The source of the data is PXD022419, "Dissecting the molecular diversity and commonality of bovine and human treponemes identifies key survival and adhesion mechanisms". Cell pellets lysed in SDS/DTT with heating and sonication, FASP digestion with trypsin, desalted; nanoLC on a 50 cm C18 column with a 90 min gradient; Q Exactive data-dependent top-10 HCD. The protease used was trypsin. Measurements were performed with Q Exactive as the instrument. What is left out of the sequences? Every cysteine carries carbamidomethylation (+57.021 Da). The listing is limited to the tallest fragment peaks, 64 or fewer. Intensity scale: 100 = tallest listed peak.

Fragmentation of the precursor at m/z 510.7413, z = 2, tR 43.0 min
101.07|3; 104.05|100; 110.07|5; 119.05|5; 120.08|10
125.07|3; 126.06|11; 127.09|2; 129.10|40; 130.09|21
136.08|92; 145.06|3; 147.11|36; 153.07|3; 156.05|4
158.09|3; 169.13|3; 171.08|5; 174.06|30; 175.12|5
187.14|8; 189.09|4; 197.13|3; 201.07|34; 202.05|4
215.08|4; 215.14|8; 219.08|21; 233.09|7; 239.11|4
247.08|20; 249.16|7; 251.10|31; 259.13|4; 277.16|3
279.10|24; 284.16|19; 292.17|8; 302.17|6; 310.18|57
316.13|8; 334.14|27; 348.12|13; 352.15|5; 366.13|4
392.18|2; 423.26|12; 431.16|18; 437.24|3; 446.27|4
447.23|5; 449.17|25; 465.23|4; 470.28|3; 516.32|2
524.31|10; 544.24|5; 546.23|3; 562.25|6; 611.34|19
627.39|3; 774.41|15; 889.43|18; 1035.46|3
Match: MDYSTLYK - 0.99
Mods: none | Elemental formula: C46H69N9O15S | Calculated mass: 1019.4634 Da | Intensity explained: 74% | Observed mass: 1019.468 Da | Stretches of unproven order: none
Peak assignments: 104.05 -> imm M, 136.08 -> imm Y, 310.18 -> y(2), 129.10 -> y(1)-H2O, 147.11 -> y(1), 251.10 -> int YS, 334.14 -> int YST-H2O, 279.10 -> int DY, 219.08 -> a(2), 130.09 -> y(1)-NH3, 247.08 -> b(2), 611.34 -> y(5), 284.16 -> int STL-H2O, 889.43 -> y(7), 774.41 -> y(6), 348.12 -> int DYS-H2O, 423.26 -> y(3), 524.31 -> y(4), 187.14 -> int TL-CO, 292.17 -> y(2)-H2O, 215.14 -> int TL, 233.09 -> int YS-H2O, 249.16 -> int LY-CO, 302.17 -> int STL, 171.08 -> int ST-H2O, 352.15 -> int YST, 366.13 -> int DYS, 465.23 -> int YSTL, 189.09 -> int ST, 277.16 -> int LY, 197.13 -> int TL-H2O